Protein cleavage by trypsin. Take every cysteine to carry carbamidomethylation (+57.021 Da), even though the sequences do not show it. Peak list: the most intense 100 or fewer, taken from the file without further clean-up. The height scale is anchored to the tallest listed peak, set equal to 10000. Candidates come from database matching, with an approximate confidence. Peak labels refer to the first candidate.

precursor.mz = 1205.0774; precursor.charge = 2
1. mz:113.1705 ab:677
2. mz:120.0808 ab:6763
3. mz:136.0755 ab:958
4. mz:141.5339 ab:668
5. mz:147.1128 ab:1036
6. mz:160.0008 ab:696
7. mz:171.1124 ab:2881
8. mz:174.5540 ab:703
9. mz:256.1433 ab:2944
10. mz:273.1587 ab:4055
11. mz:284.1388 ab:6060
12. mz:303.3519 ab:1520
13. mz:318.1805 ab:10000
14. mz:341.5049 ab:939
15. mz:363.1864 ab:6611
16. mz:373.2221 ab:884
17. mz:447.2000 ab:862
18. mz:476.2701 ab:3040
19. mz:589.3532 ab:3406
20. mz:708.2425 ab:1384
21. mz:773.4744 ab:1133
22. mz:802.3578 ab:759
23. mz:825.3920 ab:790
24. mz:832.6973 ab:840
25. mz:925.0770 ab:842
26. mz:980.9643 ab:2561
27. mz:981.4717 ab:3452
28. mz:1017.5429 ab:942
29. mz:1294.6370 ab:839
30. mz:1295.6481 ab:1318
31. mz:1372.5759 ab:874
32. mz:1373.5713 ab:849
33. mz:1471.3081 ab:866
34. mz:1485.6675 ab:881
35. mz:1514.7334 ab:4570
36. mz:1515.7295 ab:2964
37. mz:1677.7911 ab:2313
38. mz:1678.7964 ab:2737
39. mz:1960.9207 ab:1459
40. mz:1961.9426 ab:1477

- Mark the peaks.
  318.18 = b3 | 120.08 = imm. F | 363.19 = y3 | 284.14 = internal PW | 1514.73 = y13 | 981.47 = y16^2+i | 589.35 = y5 | 476.27 = y4 | 1515.73 = y13+i | 256.14 = internal PW-28 | 171.11 = b2 | 1678.80 = y14+i | 980.96 = y16^2 | 1677.79 = y14 | 1960.92 = y16 | 1295.65 = y11+i | 773.47 = y7 | 147.11 = y1 | 136.08 = imm. Y | 1017.54 = y9 | 447.20 = internal PWY | 1294.64 = y11

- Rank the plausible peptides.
  VAFMPWYGYNYEDAIIISEK, probability 0.99

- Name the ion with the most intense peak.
  At m/z 318.1805: b3, corresponding to the first 3 residues (VAF), charge 1+.